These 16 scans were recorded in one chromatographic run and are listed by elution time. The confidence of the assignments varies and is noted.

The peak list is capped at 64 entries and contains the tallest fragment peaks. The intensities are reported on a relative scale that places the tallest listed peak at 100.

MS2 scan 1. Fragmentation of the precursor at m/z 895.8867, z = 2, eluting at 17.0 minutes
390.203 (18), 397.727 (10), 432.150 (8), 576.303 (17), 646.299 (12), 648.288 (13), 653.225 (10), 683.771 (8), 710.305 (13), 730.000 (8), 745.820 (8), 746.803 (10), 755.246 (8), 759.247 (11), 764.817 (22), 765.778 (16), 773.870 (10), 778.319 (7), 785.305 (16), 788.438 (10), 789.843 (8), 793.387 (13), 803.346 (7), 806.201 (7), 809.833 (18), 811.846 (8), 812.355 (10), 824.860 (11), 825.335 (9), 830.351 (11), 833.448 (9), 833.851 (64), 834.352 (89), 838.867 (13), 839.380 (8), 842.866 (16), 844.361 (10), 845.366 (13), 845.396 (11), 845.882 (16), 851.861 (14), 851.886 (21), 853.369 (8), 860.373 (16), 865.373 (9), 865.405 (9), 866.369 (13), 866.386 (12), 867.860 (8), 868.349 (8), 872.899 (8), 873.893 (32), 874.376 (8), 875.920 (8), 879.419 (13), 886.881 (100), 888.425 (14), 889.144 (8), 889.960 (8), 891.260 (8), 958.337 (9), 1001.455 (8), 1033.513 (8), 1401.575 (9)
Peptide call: none found

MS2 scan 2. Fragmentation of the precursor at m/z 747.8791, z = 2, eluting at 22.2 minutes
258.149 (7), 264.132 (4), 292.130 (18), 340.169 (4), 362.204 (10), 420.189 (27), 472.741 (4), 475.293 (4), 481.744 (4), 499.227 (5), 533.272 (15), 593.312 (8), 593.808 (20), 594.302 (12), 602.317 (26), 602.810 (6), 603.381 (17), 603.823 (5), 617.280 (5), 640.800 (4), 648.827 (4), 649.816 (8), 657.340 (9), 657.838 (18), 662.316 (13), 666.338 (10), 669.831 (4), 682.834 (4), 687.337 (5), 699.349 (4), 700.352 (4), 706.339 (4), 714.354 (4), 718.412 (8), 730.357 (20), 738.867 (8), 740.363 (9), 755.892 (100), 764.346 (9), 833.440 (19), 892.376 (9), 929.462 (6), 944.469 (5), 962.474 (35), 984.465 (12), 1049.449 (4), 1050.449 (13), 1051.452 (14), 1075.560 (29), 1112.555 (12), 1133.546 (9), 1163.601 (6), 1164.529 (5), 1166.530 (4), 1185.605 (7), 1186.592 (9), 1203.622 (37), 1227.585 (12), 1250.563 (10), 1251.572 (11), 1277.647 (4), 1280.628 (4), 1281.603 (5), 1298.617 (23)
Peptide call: YQQLEDDKLSQK, probability 99%
Mods: none; Cleavages seen: 9 of 11; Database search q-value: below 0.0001; Taxon: Homo sapiens
Peak annotations:
1203.622 y10
962.474 y8
1075.560 y9
420.189 b3
602.317 y10²⁺
593.808 y10-NH3²⁺
833.440 y7
292.130 b2
657.838 y11-NH3²⁺
603.381 y5
533.272 b4
662.316 b5
362.204 y3
666.338 y11²⁺
1133.546 b9
892.376 b7
1186.592 y10-NH3
657.340 y11-H2O²⁺
718.412 y6
593.312 y10-H2O²⁺
738.867 precursor-H2O²⁺
1185.605 y10-H2O
258.149 y2-NH3
944.469 y8-H2O
475.293 y4
481.744 y8²⁺
264.132 a2
472.741 y8-H2O²⁺

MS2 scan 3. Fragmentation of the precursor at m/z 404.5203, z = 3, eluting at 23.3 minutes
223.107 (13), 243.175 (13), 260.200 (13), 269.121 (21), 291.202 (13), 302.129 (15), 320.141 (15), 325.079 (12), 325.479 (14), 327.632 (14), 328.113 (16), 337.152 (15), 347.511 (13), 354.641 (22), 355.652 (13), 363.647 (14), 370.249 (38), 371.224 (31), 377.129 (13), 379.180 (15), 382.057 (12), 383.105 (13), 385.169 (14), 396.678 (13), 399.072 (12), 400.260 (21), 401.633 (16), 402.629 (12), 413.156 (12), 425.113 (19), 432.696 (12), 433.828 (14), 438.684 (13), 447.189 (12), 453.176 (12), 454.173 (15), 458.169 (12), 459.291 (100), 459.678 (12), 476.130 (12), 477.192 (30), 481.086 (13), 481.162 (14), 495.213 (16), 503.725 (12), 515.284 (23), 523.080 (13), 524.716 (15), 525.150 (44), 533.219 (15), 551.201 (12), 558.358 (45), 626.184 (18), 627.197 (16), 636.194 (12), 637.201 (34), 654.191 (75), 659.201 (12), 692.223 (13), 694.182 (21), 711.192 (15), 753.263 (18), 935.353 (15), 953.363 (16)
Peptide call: LKDDEVAQLK and an iron(III) ion in place of three protons (+52.911 Da), position not fixed by the fragments, probability 90%
Taxon: Homo sapiens
Peak annotations:
459.291 y4
654.191 b5
558.358 y5
525.150 b4
371.224 y3-NH3
753.263 b6
533.219 b9²⁺
524.716 b9-NH3²⁺
243.175 y2-NH3
377.129 b6²⁺
260.200 y2
636.194 b5-H2O

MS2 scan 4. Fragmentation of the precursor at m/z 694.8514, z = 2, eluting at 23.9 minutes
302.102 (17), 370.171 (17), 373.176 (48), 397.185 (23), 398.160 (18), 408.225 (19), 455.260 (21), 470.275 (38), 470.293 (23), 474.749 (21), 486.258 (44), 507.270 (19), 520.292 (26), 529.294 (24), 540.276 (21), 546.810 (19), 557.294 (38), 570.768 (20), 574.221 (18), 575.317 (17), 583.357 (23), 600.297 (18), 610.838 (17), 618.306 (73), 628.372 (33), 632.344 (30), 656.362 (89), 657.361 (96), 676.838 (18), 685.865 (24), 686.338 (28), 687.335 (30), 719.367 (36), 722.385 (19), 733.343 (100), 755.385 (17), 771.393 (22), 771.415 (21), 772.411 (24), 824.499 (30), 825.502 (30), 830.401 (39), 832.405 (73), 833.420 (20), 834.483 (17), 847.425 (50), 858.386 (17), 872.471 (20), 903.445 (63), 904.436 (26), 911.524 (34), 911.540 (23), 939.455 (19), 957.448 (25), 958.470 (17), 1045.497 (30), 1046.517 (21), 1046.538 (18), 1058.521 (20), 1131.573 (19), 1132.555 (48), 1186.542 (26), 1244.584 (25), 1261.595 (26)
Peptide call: KEDIAVN[Deamidated]GEVEGK, probability 99%
Mods: deamidation on N7; Cleavages seen: 7 of 12; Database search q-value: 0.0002; Taxon: Homo sapiens
Peak annotations:
733.343 y7
656.362 b6
832.405 y8
618.306 y6
903.445 y9
373.176 b3
486.258 b4
557.294 b5
628.372 a6
686.338 precursor-NH3²⁺
957.448 b9
771.393 b7
540.276 b5-NH3
939.455 b9-H2O
1131.573 y11
600.297 y6-H2O
302.102 int N[Deamidated]GE

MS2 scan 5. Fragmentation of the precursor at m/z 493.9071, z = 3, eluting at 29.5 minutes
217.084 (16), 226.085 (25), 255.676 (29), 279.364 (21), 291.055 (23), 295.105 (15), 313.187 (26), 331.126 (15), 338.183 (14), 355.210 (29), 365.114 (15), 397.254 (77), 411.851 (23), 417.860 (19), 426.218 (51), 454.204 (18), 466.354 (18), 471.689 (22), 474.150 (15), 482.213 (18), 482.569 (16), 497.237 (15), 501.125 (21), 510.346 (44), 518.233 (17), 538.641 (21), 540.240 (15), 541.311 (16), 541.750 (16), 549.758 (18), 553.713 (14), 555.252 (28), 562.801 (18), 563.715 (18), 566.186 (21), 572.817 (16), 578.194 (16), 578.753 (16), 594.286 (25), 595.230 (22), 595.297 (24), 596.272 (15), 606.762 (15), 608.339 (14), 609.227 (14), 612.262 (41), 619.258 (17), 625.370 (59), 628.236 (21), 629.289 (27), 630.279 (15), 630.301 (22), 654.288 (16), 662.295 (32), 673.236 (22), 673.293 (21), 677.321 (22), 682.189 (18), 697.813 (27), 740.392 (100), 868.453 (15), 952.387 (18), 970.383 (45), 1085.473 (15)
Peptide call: ALS[Dehydrated]QDDQDDIHLK, probability 75%; ALSQD[Dehydrated]DQDDIHLK, probability 5%
The doubt is over which residue is modified.
Peak annotations (best match):
740.392 y6
397.254 y3
625.370 y5
426.218 y7-NH3²⁺
970.383 b9
510.346 y4
612.262 b6
255.676 y4²⁺
313.187 y5²⁺
595.230 b6-NH3
549.758 y9²⁺
868.453 y7
474.150 int DDQD
497.237 b5
608.339 y5-NH3

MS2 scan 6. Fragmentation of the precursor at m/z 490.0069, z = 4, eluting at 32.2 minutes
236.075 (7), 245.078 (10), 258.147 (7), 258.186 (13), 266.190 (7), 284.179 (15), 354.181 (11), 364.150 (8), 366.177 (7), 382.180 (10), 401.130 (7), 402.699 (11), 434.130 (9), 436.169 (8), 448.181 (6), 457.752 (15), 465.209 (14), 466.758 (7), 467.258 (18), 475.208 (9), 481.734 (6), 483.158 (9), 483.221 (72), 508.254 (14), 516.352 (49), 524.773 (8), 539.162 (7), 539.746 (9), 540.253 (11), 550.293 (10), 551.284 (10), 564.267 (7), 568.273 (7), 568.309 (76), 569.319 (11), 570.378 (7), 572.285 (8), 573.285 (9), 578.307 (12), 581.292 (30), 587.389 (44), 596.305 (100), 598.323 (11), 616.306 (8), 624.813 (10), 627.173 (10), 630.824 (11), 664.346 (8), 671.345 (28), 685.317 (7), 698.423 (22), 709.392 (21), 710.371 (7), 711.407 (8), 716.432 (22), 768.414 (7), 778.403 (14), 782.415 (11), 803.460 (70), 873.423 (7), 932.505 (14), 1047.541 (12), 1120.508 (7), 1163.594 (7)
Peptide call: [Glu->pyro-Glu]-EGGKELLSNDESEAAGLKK, probability 70%
Peak annotations:
596.305 b6
568.309 a6
483.221 b5
803.460 y8
516.352 y5
587.389 y6
581.292 y11²⁺
716.432 y7
698.423 y7-H2O
709.392 b7
457.752 y9-H2O²⁺
932.505 y9
465.209 b5-H2O
778.403 b8-H2O
258.186 y2-NH3
1047.541 y10
354.181 b4
624.813 y12²⁺
245.078 int DE
572.285 y11-H2O²⁺
258.147 int KE
466.758 y9²⁺

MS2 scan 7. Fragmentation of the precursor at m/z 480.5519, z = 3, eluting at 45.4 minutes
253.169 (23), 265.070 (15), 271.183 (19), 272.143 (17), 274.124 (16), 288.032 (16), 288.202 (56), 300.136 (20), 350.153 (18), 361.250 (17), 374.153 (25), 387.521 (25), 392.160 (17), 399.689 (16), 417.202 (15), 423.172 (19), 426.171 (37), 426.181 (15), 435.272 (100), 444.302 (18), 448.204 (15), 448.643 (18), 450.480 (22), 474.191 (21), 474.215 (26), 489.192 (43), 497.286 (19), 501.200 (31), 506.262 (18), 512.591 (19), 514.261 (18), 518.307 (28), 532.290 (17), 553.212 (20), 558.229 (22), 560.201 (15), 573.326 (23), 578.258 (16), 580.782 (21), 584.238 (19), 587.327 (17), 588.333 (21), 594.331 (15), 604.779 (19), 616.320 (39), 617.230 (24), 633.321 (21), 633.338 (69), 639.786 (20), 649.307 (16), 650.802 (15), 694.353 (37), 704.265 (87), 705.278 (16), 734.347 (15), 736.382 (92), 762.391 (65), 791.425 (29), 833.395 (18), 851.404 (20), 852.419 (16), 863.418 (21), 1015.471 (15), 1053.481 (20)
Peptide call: SGSHGYDMST[Dehydrated]FIR, probability 85%
Mods: dehydration on T10; Cleavages seen: 7 of 12; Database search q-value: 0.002; Taxon: Homo sapiens
Peak annotations:
435.272 y3
736.382 y6
704.265 b7
288.202 y2
426.171 b5
518.307 y4
1053.481 y9-H2O
851.404 y7
639.786 y11-NH3²⁺
604.779 y10²⁺
833.395 y7-H2O
587.327 y5-H2O
417.202 y7-H2O²⁺

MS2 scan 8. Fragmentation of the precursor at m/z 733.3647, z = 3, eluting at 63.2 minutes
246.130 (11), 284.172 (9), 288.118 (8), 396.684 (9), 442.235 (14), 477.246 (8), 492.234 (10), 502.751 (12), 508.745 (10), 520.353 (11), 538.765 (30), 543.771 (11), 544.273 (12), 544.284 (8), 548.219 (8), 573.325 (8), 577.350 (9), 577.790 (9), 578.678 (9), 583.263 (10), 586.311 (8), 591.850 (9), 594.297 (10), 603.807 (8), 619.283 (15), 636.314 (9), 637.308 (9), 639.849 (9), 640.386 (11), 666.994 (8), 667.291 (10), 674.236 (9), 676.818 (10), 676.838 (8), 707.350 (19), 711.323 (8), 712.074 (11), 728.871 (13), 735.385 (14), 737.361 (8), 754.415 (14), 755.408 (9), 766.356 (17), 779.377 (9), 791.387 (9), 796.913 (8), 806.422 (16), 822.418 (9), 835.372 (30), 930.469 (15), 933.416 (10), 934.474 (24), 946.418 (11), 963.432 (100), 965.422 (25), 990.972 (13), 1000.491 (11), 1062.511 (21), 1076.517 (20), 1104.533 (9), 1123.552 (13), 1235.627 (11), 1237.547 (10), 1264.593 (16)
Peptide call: AQLEGHAVQSTLQS[Dehydrated]EEWFR, probability 85%
Mods: dehydration on S14; Cleavages seen: 11 of 18; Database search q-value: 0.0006; Taxon: Homo sapiens
Peak annotations:
963.432 y7
835.372 y6
538.765 y8²⁺
934.474 b9
1076.517 y8
707.350 b7
766.356 y5
806.422 b8
1264.593 y10
619.283 b6-NH3
442.235 b4
990.972 y17-H2O²⁺
502.751 b10-NH3²⁺
1235.627 b12
946.418 y7-NH3
636.314 b6
1104.533 b11-H2O
637.308 y4
666.994 y17³⁺
737.361 y12-H2O²⁺

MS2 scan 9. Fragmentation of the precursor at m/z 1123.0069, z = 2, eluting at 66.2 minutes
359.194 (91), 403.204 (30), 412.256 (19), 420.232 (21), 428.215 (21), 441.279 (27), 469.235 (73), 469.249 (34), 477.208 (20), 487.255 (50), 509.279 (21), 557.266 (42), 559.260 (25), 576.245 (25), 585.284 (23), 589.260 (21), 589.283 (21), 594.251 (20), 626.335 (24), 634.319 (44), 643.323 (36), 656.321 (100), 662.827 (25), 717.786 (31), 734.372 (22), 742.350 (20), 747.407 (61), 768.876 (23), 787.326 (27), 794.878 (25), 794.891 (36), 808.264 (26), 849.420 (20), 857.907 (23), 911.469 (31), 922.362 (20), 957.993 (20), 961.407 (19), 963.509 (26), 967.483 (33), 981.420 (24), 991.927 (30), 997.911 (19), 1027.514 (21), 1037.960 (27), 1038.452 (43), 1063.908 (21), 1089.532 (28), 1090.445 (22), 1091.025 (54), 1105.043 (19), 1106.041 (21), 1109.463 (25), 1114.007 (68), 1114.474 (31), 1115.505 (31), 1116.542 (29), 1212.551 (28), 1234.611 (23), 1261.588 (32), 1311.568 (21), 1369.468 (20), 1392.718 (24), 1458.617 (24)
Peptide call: GILQGC[Propionamide]N[Deamidated]QM[Oxidation]C[Propionamide]AGYLFQPDK, probability 70%; GILQGC[Propionamide]NQ[Deamidated]M[Oxidation]C[Propionamide]AGYLFQPDK, probability 25%
The doubt is over which residue is modified.
Taxon: Homo sapiens
Peak annotations (best match):
359.194 y3
469.235 y4-H2O
1114.007 precursor-H2O²⁺
747.407 y6
487.255 y4
634.319 y5
643.323 b6
967.483 y8
1212.551 y10
1037.960 y17²⁺
981.420 y16²⁺
412.256 b4

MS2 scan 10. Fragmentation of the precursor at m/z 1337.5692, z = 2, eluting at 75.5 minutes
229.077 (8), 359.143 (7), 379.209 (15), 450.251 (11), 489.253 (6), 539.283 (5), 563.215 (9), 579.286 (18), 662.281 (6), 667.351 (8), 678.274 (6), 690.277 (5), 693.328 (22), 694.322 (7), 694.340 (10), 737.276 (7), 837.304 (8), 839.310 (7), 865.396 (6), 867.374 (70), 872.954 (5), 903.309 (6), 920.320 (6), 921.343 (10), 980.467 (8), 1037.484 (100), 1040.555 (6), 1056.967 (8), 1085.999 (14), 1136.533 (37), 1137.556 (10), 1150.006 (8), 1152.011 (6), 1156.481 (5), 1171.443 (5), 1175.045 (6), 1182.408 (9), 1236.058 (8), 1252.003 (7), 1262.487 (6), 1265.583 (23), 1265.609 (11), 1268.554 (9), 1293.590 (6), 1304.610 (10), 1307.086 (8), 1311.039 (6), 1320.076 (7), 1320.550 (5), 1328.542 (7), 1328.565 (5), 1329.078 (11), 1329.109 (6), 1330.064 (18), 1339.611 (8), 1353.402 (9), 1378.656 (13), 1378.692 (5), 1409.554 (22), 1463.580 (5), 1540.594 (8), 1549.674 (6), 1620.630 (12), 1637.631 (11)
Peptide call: [Formyl]-ESFEGQMTEDNIEVGIC[Propionamide]NEAGFR, probability 55%
Peak annotations:
1037.484 y9
867.374 y7
1136.533 y10
1265.583 y11
1409.554 b12
693.328 y6
579.286 y5
379.209 y3
1620.630 b14-NH3
1329.078 precursor-NH3²⁺
1637.631 b14
450.251 y4
921.343 b8-NH3
1182.408 b10
980.467 y8
837.304 b7
1378.692 y12
1328.565 precursor-H2O²⁺

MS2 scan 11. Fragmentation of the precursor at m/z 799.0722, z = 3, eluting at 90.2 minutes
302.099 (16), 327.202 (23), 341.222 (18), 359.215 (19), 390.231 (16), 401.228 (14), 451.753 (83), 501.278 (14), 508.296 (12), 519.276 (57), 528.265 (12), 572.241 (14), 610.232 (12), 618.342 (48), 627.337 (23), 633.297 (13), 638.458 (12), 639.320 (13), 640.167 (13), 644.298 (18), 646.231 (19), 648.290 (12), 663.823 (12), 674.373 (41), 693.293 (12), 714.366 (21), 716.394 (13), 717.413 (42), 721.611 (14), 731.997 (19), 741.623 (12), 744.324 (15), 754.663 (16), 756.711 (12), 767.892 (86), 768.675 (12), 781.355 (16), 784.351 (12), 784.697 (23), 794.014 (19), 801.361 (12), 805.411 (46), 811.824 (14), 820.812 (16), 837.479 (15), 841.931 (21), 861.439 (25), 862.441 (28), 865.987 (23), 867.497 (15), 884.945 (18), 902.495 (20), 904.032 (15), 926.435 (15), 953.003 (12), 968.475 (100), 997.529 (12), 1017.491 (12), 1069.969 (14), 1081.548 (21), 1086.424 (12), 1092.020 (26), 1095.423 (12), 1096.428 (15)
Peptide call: VLGEEVSFPLTGC[Trioxidation]LGQVVEDKK, probability 80%
Peak annotations:
767.892 y14²⁺
451.753 y8²⁺
519.276 y4
618.342 y5
717.413 y6
862.441 b8 iso1
1092.020 y20²⁺
861.439 b8
327.202 int QVV
627.337 b6
714.366 b7
902.495 y8
359.215 y6²⁺
884.945 y16²⁺
390.231 y3
508.296 y9²⁺
528.265 b5

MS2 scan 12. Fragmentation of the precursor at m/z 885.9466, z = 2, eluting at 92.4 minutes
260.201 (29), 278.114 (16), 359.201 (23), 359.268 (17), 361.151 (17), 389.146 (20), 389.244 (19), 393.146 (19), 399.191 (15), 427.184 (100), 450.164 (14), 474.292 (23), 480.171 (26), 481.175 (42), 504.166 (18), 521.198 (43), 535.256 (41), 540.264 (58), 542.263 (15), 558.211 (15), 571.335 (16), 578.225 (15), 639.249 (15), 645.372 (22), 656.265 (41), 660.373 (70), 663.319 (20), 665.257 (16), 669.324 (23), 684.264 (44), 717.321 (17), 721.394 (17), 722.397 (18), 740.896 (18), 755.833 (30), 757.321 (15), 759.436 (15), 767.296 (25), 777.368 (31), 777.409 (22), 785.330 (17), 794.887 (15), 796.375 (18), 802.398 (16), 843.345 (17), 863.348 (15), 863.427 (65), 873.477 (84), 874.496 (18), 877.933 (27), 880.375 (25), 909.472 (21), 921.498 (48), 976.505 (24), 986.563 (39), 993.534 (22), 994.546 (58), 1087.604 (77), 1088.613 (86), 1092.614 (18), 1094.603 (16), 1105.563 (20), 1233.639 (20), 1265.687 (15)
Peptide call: AGYNDYTINVWDVLK, probability 99%
Mods: none; Cleavages seen: 9 of 14; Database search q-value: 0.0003; Taxon: Homo sapiens
Peak annotations:
1088.613 y9 iso1
873.477 y7
1087.604 y9
660.373 y5
684.264 b6
521.198 b5
656.265 a6
986.563 y8
260.201 y2
767.296 b7-H2O
880.375 b8-H2O
474.292 y4
389.146 b4-NH3
1233.639 y10-NH3
504.166 b5-NH3
359.268 y3
759.436 y6
450.164 int GYND

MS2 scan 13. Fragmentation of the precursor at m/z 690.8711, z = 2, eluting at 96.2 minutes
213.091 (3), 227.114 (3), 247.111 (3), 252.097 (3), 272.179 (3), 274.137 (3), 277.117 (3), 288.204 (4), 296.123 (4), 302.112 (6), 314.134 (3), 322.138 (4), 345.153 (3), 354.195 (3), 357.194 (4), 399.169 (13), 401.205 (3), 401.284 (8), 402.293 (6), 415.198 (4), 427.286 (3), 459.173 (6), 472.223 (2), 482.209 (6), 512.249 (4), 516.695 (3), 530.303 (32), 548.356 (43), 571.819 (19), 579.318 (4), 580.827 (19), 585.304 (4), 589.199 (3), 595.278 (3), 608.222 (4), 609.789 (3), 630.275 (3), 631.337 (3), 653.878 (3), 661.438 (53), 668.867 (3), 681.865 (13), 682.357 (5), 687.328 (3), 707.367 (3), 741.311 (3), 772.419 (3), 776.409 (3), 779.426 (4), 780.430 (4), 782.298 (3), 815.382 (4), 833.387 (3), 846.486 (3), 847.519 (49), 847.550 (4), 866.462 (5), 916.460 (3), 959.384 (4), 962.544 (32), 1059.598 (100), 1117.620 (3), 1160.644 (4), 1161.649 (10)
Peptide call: GYTPDWIFLLR, probability 99%
Mods: none; Cleavages seen: 8 of 10; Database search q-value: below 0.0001
Peak annotations:
1059.598 y8
661.438 y5
847.519 y6
548.356 y4
530.303 y8²⁺
962.544 y7
571.819 y9-H2O²⁺
580.827 y9²⁺
681.865 precursor-H2O²⁺
399.169 int PDW
401.284 y3
302.112 int DW
682.357 precursor-NH3²⁺
288.204 y2
512.249 int PDWI
322.138 b3
296.123 int TPD-H2O
1160.644 y9
415.198 int DWI
314.134 int TPD
833.387 b7

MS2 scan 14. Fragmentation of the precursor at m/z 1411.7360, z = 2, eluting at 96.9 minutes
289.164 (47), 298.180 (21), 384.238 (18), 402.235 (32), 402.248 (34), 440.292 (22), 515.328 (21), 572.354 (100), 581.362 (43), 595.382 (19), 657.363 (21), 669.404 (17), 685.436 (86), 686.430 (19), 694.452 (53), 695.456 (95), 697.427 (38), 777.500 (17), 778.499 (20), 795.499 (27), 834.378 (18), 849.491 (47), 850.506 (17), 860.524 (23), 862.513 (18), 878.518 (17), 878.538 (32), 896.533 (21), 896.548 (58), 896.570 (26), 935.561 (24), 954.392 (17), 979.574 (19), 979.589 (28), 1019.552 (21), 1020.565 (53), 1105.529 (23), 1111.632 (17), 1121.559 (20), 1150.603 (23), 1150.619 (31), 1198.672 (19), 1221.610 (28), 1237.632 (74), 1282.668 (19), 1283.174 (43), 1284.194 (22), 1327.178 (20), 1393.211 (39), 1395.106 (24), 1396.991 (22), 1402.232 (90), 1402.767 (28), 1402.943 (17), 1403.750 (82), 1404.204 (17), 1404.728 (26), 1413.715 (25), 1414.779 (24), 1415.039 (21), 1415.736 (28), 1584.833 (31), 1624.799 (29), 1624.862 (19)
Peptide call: no reliable match

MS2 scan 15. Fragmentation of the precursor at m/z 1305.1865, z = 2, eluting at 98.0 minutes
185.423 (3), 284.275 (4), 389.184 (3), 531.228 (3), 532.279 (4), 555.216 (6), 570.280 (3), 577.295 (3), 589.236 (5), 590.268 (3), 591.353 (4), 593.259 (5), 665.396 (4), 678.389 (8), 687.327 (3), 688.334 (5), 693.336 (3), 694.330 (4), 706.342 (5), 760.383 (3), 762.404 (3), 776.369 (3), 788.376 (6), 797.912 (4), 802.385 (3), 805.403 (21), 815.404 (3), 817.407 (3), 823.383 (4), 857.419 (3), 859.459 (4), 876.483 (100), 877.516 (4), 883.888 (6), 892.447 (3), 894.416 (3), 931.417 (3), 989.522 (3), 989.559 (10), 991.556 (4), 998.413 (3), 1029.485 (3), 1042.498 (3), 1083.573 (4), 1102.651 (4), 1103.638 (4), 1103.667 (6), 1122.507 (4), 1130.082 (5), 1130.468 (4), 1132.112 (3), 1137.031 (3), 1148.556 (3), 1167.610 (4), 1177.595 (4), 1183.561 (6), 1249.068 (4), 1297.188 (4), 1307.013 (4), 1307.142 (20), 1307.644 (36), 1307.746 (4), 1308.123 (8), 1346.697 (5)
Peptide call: ESVNYLVSQQNMLLIPTSFSPLK picked at isotope +1, probability 65%; ESVNYLVSQQN[Deamidated]MLLIPTSFSPLK, probability 25%
The 1 Da shift has two readings: isotope or deamidation.
Taxon: Homo sapiens
Peak annotations (best match):
876.483 y8
805.403 b7
989.559 y9
678.389 y6
788.376 b7-NH3
688.334 b6-H2O
706.342 b6
593.259 b5
859.459 y8-NH3
1102.651 y10
591.353 y5
762.404 y7-NH3
1148.556 b10
892.447 b8

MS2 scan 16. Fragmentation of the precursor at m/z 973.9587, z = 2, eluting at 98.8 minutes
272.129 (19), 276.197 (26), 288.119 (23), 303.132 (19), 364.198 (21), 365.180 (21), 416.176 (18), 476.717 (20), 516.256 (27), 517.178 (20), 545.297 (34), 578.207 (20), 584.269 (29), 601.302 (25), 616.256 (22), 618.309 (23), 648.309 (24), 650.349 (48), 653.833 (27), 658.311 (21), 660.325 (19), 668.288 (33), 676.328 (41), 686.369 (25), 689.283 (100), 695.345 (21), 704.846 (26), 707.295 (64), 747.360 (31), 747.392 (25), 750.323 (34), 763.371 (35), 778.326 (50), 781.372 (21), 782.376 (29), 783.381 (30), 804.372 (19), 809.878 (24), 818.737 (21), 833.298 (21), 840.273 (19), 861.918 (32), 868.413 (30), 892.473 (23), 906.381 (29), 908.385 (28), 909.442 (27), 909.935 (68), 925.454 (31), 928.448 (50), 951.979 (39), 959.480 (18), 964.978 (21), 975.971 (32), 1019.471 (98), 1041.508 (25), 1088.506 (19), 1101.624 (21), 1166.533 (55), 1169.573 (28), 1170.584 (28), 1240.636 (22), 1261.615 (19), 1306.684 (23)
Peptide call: SEEM[Oxidation]TLAQLFLQSEAAY, probability 90%
Mods: oxidation on M4; Cleavages seen: 6 of 16; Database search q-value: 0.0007; Taxon: Homo sapiens
Peak annotations:
689.283 b6-H2O
1019.471 b9
707.295 b6
1166.533 b10
778.326 b7
928.448 y8
763.371 y7-H2O
668.288 y6
906.381 b8
1170.584 y10 iso1
1169.573 y10
1041.508 y9
288.119 int SEA
1240.636 y11
781.372 y7
1261.615 b11-H2O
416.176 int QSEA

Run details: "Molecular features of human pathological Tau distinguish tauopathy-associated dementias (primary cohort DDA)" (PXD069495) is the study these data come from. Biological source: Homo sapiens. Conditions of this sample: material: cerebral cortex; clinical group: chronic traumatic encephalopathy; extract: sarkosyl-insoluble fraction. Protease: trypsin. Analysis was carried out on timsTOF Pro.